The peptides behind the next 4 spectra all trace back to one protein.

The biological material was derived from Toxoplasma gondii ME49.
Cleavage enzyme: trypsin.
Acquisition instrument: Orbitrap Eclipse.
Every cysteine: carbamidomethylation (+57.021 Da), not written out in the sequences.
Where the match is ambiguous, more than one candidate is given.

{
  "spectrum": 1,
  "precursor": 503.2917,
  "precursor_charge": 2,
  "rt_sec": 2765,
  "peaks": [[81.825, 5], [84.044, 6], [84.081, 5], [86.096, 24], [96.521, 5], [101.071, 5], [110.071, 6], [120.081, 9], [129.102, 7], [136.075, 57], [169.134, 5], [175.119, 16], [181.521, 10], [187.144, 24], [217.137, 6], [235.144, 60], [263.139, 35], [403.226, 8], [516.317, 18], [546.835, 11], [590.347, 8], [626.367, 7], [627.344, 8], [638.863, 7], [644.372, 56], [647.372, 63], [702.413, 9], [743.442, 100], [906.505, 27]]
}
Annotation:
175.119 y1 +R
403.226 y3 +VE
516.317 y4 +L
644.372 y5 +Q
743.442 y6 +V
906.505 y7 +Y
263.139 b2 +VY
702.413 b6
626.367 y5-H2O
627.344 y5-NH3
235.144 a2
84.044 imm(E-H2O)
86.096 imm(L/I)
101.071 imm(Q)
136.075 imm(Y)
Match: VYVQLVER, high

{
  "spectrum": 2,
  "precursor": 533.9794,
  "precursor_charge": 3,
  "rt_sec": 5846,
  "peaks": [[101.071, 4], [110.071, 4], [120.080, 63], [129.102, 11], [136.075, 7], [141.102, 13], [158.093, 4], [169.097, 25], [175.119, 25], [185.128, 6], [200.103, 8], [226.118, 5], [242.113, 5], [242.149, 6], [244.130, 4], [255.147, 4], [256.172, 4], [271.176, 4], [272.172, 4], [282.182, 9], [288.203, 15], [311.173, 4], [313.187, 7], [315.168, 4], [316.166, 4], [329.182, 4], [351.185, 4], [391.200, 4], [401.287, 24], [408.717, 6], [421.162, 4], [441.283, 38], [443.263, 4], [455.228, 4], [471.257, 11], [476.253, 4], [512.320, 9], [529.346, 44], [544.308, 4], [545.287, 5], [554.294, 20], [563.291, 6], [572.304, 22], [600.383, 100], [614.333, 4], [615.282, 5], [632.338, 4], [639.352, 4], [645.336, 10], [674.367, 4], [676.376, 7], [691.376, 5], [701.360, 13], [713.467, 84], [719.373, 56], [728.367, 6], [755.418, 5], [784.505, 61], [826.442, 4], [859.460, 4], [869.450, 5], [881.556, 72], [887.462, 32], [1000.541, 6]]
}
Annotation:
175.119 y1 +R
288.203 y2 +L
401.287 y3 +L
529.346 y4 +Q
600.383 y5 +A
713.467 y6 +L
784.505 y7 +A
881.556 y8 +P
441.283 y8++
244.130 b2 +DK
315.168 b3 +A
471.257 b5 +GV
572.304 b6 +T
719.373 b7 +F
408.717 b8++ +P
887.462 b9 +A
1000.541 b10 +L
158.093 y1-NH3
271.176 y2-NH3
512.320 y4-NH3
226.118 b2-H2O
554.294 b6-H2O
701.360 b7-H2O
351.185 b7-H2O++
869.450 b9-H2O
443.263 a5
544.308 a6
691.376 a7
141.102 internal-PA-CO
169.097 internal-PA
185.128 internal-AL
200.103 internal-AQ
242.149 internal-QL
282.182 internal-PAL
313.187 internal-LAQ
316.166 internal-FPA
329.182 internal-AGVT
101.071 imm(Q)
120.080 imm(F)
Match: DKAGVTFPALAQLLR, high

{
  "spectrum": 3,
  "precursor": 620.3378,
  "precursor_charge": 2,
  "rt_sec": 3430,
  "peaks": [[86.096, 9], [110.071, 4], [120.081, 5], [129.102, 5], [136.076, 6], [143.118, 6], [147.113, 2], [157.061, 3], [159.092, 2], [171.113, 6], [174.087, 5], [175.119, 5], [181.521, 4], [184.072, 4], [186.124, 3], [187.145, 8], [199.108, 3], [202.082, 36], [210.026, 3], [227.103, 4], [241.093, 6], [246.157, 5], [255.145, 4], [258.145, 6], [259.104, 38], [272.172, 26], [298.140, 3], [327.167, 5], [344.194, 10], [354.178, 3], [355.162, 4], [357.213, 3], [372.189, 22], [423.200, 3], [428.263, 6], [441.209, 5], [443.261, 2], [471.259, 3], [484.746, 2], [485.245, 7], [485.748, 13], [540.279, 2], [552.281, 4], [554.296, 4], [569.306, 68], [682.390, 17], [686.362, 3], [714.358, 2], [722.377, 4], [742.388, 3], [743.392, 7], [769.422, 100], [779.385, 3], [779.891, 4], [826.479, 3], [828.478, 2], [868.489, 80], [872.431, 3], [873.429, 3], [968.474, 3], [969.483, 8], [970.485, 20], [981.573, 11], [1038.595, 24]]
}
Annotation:
175.119 y1 +R
272.172 y2 +P
569.306 y5 +PAE
682.390 y6 +L
769.422 y7 +S
868.489 y8 +V
981.573 y9 +L
1038.595 y10 +G
202.082 b2 +NS
259.104 b3 +G
372.189 b4 +L
471.259 b5 +V
255.145 y2-NH3
552.281 y5-NH3
184.072 b2-H2O
241.093 b3-H2O
354.178 b4-H2O
355.162 b4-NH3
540.279 b6-H2O
174.087 a2
344.194 a4
443.261 a5
143.118 internal-GL-CO
171.113 internal-GL
199.108 internal-EP-CO
227.103 internal-EP
258.145 internal-SGL
298.140 internal-PAE
357.213 internal-SGLV
86.096 imm(L/I)
Match: NSGLVSLPAEPR, high

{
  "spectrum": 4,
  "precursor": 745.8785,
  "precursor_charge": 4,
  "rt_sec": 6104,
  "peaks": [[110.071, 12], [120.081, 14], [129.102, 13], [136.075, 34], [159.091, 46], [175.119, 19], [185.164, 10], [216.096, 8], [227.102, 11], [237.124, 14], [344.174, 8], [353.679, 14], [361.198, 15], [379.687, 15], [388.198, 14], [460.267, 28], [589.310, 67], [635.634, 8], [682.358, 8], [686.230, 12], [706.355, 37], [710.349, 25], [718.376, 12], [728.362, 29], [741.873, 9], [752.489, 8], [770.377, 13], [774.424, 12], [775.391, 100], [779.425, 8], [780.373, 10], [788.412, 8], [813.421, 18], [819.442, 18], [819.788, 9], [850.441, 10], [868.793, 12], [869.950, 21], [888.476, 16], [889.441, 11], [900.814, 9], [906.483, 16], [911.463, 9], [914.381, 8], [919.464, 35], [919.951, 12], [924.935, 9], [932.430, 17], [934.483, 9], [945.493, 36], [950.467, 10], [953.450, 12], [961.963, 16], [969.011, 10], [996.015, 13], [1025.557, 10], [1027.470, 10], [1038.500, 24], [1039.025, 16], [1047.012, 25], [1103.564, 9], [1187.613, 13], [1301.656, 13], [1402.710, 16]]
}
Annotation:
175.119 y1 +R
361.198 y2 +W
460.267 y3 +V
589.310 y4 +E
775.391 y5 +W
388.198 y5++
888.476 y6 +L
945.493 y7 +G
1301.656 y11
1402.710 y12 +T
770.377 y13++ +H
869.950 y15++ +AQ
919.464 y16++ +V
969.011 y17++ +V
1025.557 y18++ +L
961.963 b18++
1047.012 b20++ +LG
1103.564 b21++ +L
344.174 y2-NH3
379.687 y5-NH3++
686.230 b6-H2O
914.381 b8-NH3
1027.470 b9-NH3
924.935 b17-NH3++
953.450 b18-NH3++
1038.500 b20-NH3++
216.096 a2
110.071 imm(H)
159.091 imm(W)
Match: QDDTEDKVLVVAQHTDAGLGLWEVWR, high

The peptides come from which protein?
UBA/TS-N domain-containing protein (TGME49_232180, S8F601).